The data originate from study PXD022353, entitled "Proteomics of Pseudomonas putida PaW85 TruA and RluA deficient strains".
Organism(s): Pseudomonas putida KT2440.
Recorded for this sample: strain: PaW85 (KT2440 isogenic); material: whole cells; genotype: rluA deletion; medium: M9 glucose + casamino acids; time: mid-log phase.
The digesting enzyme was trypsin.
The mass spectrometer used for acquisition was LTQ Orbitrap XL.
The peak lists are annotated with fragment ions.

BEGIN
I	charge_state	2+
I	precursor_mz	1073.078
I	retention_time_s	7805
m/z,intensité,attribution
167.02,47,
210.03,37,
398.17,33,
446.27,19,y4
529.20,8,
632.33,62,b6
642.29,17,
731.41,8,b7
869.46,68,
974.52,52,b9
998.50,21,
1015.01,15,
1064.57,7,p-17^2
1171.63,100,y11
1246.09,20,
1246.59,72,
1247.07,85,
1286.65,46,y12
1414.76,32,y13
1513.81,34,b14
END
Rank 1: KFEAGVVKDPITIDADATVR (confidence 0.90)
Modifications: none | Cleavages seen: 6 of 19 | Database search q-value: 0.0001 | From protein: Inosine-5'-monophosphate dehydrogenase (guaB, Q88P22) | Protein's organism: Pseudomonas putida | Measured neutral mass: 2144.141 Da | Order not shown by the fragments: K1-V6, P10-D14, A15-D16, A17-R20